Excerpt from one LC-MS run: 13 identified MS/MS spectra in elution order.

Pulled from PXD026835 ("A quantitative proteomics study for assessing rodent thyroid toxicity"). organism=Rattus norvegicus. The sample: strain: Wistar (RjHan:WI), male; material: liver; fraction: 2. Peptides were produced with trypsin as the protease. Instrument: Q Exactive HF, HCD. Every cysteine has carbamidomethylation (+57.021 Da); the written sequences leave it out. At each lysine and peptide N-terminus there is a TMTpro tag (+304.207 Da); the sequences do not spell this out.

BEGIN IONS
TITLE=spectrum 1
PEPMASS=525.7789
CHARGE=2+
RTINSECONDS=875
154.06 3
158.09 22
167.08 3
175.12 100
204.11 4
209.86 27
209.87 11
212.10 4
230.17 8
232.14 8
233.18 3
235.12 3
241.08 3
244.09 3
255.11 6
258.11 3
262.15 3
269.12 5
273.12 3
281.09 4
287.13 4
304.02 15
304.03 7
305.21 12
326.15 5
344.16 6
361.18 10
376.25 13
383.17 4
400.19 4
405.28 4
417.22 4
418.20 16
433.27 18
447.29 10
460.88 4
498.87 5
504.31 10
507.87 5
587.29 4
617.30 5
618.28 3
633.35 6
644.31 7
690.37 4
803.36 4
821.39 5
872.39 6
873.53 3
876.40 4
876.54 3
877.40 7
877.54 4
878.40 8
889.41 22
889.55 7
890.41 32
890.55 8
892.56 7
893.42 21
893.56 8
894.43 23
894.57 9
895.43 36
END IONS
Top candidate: QAEGGER 95%
Chemical formula: C36[13C]7H72N12[15N]2O16
Intensity explained: 36%
Source protein: Exosome complex component MTR3 (Exosc6, D3ZW38)
Position in protein: 71-77
Labelled peaks: 158.09 (y1-17), 175.12 (y1), 244.09 (EGG internal), 258.11 (AEG internal), 287.13 (y2-17), 305.21 (intact tag), 344.16 (y3-17), 361.18 (y3), 400.19 (y4-18), 405.28 (a1), 418.20 (y4), 433.27 (b1), 504.31 (b2), 618.28 (y6), 633.35 (b3), 690.37 (b4)

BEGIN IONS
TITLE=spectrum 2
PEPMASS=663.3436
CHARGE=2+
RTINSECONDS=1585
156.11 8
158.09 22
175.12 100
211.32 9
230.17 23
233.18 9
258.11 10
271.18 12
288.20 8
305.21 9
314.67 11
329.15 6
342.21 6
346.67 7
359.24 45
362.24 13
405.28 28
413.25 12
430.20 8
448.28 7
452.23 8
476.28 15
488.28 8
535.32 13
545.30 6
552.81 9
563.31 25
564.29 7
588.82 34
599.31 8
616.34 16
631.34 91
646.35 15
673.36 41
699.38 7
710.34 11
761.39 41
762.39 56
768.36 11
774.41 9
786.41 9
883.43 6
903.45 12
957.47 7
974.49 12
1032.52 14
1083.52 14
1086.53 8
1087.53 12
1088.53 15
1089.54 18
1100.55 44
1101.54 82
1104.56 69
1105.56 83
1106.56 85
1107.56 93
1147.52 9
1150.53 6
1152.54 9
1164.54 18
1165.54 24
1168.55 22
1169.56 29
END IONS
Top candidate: GNSM[Oxidation]QEALR 99%
Chemical formula: C47[13C]7H93N15[15N]2O19S
Intensity explained: 33%
Labelled peaks: 158.09 (y1-17), 175.12 (y1), 271.18 (y2-17), 288.20 (y2), 305.21 (intact tag), 329.15 (QEA internal), 342.21 (y3-17), 359.24 (y3), 362.24 (b1), 448.28 (a2), 476.28 (b2), 488.28 (y4), 535.32 (a3), 545.30 (b3-18), 563.31 (b3), 599.31 (y5-17), 616.34 (y5), 631.34 (p-64(2+)), 646.35 (b4-64), 699.38 (y6-64), 710.34 (b4), 774.41 (b5-64), 786.41 (y7-64), 903.45 (b6-64), 974.49 (b7-64)

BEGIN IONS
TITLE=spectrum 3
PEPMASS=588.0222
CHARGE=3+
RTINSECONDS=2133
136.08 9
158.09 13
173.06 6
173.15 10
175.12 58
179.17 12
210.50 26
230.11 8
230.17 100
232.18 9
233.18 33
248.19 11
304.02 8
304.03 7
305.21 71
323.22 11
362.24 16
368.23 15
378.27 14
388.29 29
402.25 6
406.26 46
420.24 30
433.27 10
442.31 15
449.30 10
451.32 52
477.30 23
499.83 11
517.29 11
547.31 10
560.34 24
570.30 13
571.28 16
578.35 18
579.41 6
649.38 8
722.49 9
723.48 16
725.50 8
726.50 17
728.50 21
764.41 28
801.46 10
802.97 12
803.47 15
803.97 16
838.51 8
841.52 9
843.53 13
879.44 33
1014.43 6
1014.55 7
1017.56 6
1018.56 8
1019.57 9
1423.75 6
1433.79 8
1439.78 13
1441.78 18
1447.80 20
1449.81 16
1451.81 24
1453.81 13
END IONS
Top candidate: TATADDKK 99%
Chemical formula: C58[13C]21H135N13[15N]6O24
Intensity explained: 31%
Labelled peaks: 305.21 (intact tag), 378.27 (a1), 406.26 (b1), 442.31 (y2(2+)), 449.30 (a2), 451.32 (y1), 477.30 (b2), 499.83 (y3(2+)), 560.34 (b3-18), 578.35 (b3), 649.38 (b4), 764.41 (b5), 879.44 (b6)

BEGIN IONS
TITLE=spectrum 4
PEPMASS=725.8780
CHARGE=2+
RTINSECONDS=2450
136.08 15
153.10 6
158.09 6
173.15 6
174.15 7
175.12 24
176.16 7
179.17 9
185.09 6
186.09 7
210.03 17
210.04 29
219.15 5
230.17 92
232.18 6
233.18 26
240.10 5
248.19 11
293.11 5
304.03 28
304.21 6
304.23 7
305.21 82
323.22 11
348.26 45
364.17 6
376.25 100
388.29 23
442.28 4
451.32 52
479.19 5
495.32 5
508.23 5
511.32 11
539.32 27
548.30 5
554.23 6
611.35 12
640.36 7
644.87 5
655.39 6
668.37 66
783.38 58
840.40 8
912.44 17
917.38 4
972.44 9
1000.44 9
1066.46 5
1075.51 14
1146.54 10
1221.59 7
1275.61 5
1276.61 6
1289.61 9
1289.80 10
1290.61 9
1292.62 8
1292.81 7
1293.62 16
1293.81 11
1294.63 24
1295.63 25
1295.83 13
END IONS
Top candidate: AYEDGCK 98%
Chemical formula: C50[13C]14H101N11[15N]4O20S
Intensity explained: 49%
Source protein: Stress-induced-phosphoprotein 1 (Stip1, O35814)
Position in protein: 57-63
Labelled peaks: 136.08 (immonium Y), 293.11 (YE internal), 305.21 (intact tag), 348.26 (a1), 376.25 (b1), 451.32 (y1), 511.32 (a2), 539.32 (b2), 611.35 (y2), 640.36 (a3), 668.37 (y3), 783.38 (b4), 840.40 (b5), 912.44 (y5), 972.44 (a6), 1000.44 (b6), 1075.51 (y6)

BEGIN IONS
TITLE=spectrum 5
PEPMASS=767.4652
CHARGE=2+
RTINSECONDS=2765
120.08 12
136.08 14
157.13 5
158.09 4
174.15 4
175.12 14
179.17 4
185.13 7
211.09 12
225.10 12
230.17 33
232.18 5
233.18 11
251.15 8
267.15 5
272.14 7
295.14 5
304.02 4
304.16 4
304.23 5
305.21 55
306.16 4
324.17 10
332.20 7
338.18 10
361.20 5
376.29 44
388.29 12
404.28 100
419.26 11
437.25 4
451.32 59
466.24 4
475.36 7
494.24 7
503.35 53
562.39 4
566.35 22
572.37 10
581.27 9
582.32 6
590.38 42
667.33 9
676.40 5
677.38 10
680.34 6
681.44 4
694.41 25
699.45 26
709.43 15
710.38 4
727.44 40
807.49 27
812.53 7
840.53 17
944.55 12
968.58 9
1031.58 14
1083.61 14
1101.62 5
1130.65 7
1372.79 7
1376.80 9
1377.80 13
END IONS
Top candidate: VVSHLQDK 99%
Chemical formula: C56[13C]14H118N14[15N]4O19
Intensity explained: 72%
Labelled peaks: 225.10 (SH internal), 251.15 (HL internal), 305.21 (intact tag), 306.16 (VSH-18 internal), 324.17 (VSH internal), 338.18 (SHL internal), 376.29 (a1), 404.28 (b1), 437.25 (VSHL internal), 451.32 (y1), 466.24 (SHLQ internal), 475.36 (a2), 494.24 (HLQD internal), 503.35 (b2), 562.39 (a3), 566.35 (y2), 572.37 (b3-18), 590.38 (b3), 676.40 (y3-18), 677.38 (y3-17), 694.41 (y3), 699.45 (a4), 709.43 (b4-18), 727.44 (b4), 807.49 (y4), 812.53 (a5), 840.53 (b5), 944.55 (y5), 968.58 (b6), 1031.58 (y6), 1083.61 (b7), 1130.65 (y7)

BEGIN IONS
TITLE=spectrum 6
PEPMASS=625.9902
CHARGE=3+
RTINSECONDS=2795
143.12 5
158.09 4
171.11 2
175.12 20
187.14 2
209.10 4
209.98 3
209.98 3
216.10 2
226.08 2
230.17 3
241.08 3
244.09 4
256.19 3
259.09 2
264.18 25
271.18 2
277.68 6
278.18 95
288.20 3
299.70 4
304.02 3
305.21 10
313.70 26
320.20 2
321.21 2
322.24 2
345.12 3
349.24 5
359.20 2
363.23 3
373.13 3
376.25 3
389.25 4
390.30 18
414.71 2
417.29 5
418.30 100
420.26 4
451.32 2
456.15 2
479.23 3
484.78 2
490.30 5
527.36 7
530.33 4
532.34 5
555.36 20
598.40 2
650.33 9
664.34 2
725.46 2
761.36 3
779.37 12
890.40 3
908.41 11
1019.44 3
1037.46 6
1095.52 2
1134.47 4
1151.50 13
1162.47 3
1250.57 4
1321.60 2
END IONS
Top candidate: LHAVNEEECTTLR 99%
Chemical formula: C72[13C]7H131N21[15N]2O27S
Intensity explained: 81%
Labelled peaks: 143.12 (AV-28 internal), 158.09 (y1-17), 171.11 (AV internal), 175.12 (y1), 209.10 (HA internal), 216.10 (NE-28 internal), 226.08 (NE-18 internal), 241.08 (EE-18 internal), 244.09 (NE internal), 259.09 (EE internal), 271.18 (y2-17), 278.18 (b2(2+)), 288.20 (y2), 305.21 (intact tag), 313.70 (b3(2+)), 363.23 (b4(2+)), 373.13 (NEE internal), 389.25 (y3), 390.30 (a1), 418.30 (b1), 420.26 (b5(2+)), 484.78 (b6(2+)), 490.30 (y4), 527.36 (a2), 555.36 (b2), 598.40 (a3), 650.33 (y5), 725.46 (b4), 761.36 (y6-18), 779.37 (y6), 890.40 (y7-18), 908.41 (y7), 1019.44 (y8-18), 1037.46 (y8), 1134.47 (y9-17), 1151.50 (y9), 1250.57 (y10), 1321.60 (y11)

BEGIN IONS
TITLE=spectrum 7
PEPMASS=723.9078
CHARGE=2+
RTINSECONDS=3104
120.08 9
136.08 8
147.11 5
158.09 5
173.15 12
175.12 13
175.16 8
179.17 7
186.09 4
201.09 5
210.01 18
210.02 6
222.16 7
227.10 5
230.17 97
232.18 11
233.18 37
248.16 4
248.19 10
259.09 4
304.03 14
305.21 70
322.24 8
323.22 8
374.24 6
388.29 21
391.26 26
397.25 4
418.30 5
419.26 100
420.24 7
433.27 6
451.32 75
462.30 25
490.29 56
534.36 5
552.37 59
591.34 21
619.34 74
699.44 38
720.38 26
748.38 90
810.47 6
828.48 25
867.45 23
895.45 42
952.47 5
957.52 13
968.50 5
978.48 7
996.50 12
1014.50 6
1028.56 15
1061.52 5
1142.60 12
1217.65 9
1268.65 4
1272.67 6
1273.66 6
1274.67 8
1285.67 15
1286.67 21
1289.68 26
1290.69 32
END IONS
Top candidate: NAEEFTK 99%
Chemical formula: C52[13C]14H105N11[15N]4O20
Intensity explained: 63%
Source protein: Ubiquitin-conjugating enzyme E2L 3 (Ube2l3, A0ABK0LLL1)
Position in protein: 151-157
Labelled peaks: 120.08 (immonium F), 201.09 (AE internal), 259.09 (EE internal), 305.21 (intact tag), 391.26 (a1), 419.26 (b1), 451.32 (y1), 462.30 (a2), 490.29 (b2), 534.36 (y2-18), 552.37 (y2), 591.34 (a3), 619.34 (b3), 699.44 (y3), 720.38 (a4), 748.38 (b4), 810.47 (y4-18), 828.48 (y4), 867.45 (a5), 895.45 (b5), 957.52 (y5), 968.50 (a6), 978.48 (b6-18), 996.50 (b6), 1028.56 (y6)

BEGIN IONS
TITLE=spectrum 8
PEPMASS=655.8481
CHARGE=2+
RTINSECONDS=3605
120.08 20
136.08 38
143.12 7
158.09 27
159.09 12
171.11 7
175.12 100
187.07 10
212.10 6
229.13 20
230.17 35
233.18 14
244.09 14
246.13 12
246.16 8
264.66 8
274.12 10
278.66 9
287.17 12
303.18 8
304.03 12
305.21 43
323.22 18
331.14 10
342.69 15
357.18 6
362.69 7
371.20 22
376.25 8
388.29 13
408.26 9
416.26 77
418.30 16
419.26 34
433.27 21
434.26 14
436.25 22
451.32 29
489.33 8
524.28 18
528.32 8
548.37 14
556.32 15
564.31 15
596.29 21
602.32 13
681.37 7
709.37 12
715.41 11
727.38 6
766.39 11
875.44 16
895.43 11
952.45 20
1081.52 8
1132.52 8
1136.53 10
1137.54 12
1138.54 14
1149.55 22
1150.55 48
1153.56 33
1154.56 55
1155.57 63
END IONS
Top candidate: MCLGEGIAR 99%
Chemical formula: C48[13C]7H96N14[15N]2O16S2
Intensity explained: 37%
Source protein: Cytochrome P450 2B3 (Cyp2b3, P13107)
Position in protein: 435-443
Labelled peaks: 158.09 (y1-17), 175.12 (y1), 229.13 (y2-17), 244.09 (GEG internal), 246.16 (y2), 305.21 (intact tag), 331.14 (CLG internal), 357.18 (LGEG internal), 408.26 (a1), 416.26 (y4), 436.25 (b1), 596.29 (b2), 602.32 (y6), 681.37 (a3), 709.37 (b3), 715.41 (y7), 766.39 (b4), 875.44 (y8), 895.43 (b5), 952.45 (b6)

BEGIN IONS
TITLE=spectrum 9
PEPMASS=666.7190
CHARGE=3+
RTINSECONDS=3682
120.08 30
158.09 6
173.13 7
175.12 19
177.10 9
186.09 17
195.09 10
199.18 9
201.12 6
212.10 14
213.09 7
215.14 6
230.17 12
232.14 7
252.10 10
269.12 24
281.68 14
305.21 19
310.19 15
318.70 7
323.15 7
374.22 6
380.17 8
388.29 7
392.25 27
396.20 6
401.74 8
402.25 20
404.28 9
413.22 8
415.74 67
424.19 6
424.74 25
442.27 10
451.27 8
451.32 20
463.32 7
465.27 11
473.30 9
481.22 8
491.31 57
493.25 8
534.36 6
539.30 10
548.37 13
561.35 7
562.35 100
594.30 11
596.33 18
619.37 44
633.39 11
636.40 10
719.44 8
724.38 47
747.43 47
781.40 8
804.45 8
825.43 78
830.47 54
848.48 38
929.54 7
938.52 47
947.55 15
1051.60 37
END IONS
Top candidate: SVAGQTVLITGAGHGIGR 99%
Chemical formula: C80[13C]7H149N25[15N]2O26
Intensity explained: 65%
Source protein: 17-beta-hydroxysteroid dehydrogenase 13 (Hsd17b13, Q5M875)
Position in protein: 33-50
Labelled peaks: 158.09 (y1-17), 173.13 (TV-28 internal), 175.12 (y1), 186.09 (GQ internal), 195.09 (GH internal), 201.12 (TV internal), 215.14 (IT internal), 232.14 (y2), 305.21 (intact tag), 323.15 (GAGH internal), 392.25 (b1), 402.25 (y4), 413.22 (y9(2+)), 463.32 (a2), 473.30 (b2-18), 491.31 (b2), 534.36 (a3), 539.30 (y5), 562.35 (b3), 596.33 (y6), 619.37 (b4), 719.44 (a5), 724.38 (y8), 747.43 (b5), 825.43 (y9), 830.47 (b6-18), 848.48 (b6), 929.54 (b7-18), 938.52 (y10), 947.55 (b7), 1051.60 (y11)

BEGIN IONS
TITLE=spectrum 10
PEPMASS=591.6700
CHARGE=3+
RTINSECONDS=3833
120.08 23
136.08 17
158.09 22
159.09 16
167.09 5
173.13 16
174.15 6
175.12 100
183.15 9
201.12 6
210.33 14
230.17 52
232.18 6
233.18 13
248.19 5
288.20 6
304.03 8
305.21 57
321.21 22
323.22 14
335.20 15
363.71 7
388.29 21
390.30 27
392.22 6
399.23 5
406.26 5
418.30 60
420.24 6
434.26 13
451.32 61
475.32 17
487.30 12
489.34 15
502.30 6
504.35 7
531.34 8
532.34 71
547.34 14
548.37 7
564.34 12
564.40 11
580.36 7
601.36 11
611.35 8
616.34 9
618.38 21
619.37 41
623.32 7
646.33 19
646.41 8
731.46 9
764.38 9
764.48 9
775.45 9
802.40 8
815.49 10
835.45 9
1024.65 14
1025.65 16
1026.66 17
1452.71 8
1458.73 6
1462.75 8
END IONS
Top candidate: KNFEWVADR 90%
Chemical formula: C69[13C]14H127N17[15N]4O21
Intensity explained: 23%
Labelled peaks: 120.08 (immonium F), 158.09 (y1-17), 159.09 (immonium W), 175.12 (y1), 305.21 (intact tag), 564.34 (b4(2+)), 646.33 (y5)

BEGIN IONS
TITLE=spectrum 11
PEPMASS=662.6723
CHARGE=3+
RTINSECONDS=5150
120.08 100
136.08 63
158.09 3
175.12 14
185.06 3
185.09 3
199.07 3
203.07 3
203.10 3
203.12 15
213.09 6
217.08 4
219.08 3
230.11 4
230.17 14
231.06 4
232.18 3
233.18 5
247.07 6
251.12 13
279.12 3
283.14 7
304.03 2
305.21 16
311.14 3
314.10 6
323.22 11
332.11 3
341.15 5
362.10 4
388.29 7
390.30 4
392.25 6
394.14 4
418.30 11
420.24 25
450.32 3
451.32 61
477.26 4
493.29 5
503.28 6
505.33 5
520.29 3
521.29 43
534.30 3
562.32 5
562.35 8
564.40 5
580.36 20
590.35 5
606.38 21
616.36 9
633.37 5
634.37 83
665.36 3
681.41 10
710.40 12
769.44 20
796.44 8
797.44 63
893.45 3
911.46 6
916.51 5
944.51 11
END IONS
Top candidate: DTLYFMDDTEK 99%
Chemical formula: C76[13C]14H138N14[15N]4O29S
Intensity explained: 80%
Source protein: Long-chain fatty acid transport protein 2 (Slc27a2, P97524)
Position in protein: 590-600
Labelled peaks: 120.08 (immonium F), 136.08 (immonium Y), 199.07 (DT-18 internal), 203.07 (DD-28 internal), 217.08 (DT internal), 219.08 (MD-28 internal), 231.06 (DD internal), 247.07 (MD internal), 251.12 (FM-28 internal), 279.12 (FM internal), 283.14 (YF-28 internal), 305.21 (intact tag), 311.14 (YF internal), 314.10 (DDT-18 internal), 332.11 (DDT internal), 362.10 (MDD internal), 392.25 (a1), 394.14 (FMD internal), 420.24 (b1), 451.32 (y1), 493.29 (a2), 503.28 (b2-18), 521.29 (b2), 562.35 (y2-18), 580.36 (y2), 606.38 (a3), 616.36 (b3-18), 634.37 (b3), 681.41 (y3), 769.44 (a4), 796.44 (y4), 797.44 (b4), 893.45 (y5-18), 911.46 (y5), 916.51 (a5), 944.51 (b5)

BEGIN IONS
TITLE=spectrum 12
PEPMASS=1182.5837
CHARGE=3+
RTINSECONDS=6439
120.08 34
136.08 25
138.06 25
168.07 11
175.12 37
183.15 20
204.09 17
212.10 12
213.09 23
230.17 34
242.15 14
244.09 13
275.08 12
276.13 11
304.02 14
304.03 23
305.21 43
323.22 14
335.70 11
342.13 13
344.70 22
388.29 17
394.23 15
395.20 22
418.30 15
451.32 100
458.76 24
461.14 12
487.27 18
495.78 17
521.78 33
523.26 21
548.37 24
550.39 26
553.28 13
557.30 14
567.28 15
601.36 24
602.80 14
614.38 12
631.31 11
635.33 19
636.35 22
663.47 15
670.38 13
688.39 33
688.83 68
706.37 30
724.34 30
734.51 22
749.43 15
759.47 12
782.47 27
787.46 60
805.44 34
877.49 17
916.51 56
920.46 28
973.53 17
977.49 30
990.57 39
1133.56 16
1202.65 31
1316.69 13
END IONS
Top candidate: M[Oxidation]VNSVEGCAGDALAGFVACNPDLQLLQGYR 90%
Chemical formula: C145[13C]7H242N40[15N]2O49S3
Intensity explained: 34%
Source protein: Triokinase/FMN cyclase (Tkfc, Q4KLZ6)
Position in protein: 6-35
Labelled peaks: 120.08 (immonium F), 136.08 (immonium Y), 175.12 (y1), 305.21 (intact tag), 395.20 (y3), 523.26 (y4), 601.36 (b3-64), 636.35 (y5), 688.39 (b4-64), 749.43 (y6), 787.46 (b5-64), 877.49 (y7), 916.51 (b6-64), 973.53 (b7-64), 990.57 (y8), 1133.56 (b8-64), 1202.65 (y10), 1316.69 (y11)

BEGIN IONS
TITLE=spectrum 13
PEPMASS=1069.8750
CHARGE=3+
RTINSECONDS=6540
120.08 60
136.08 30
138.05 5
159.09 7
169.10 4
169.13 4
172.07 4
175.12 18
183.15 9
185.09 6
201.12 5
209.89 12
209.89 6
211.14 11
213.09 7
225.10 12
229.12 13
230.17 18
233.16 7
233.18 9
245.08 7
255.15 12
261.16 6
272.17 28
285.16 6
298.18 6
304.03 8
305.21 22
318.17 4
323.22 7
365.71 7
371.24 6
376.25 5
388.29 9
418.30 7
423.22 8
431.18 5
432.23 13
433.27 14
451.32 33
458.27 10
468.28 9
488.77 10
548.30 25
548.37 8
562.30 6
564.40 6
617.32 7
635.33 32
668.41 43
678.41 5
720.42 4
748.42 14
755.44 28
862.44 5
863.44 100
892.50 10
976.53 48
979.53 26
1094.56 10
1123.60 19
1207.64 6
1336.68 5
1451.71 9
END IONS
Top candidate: QDSIDLFLGNYSVDELDSHSPLSVPR 99%
Chemical formula: C135[13C]7H220N34[15N]2O48
Intensity explained: 77%
Source protein: Phosphatidylinositol-3-phosphatase SAC1 (Sacm1l, Q9ES21)
Position in protein: 492-517
Labelled peaks: 120.08 (immonium F), 136.08 (immonium Y), 172.07 (GN internal), 175.12 (y1), 183.15 (PL-28 internal), 185.09 (SP internal), 201.12 (SI internal), 211.14 (PL internal), 225.10 (SH internal), 229.12 (ID internal), 233.16 (LF-28 internal), 245.08 (DE internal), 255.15 (y2-17), 261.16 (LF internal), 272.17 (y2), 285.16 (LGN internal), 298.18 (SPL internal), 305.21 (intact tag), 371.24 (y3), 431.18 (DSID internal), 432.23 (FLGN internal), 433.27 (b1), 458.27 (y4), 548.30 (b2), 617.32 (b3-18), 635.33 (b3), 668.41 (y6), 720.42 (a4), 748.42 (b4), 755.44 (y7), 863.44 (b5), 892.50 (y8), 976.53 (b6), 979.53 (y9), 1094.56 (y10), 1123.60 (b7), 1207.64 (y11), 1336.68 (y12), 1451.71 (y13)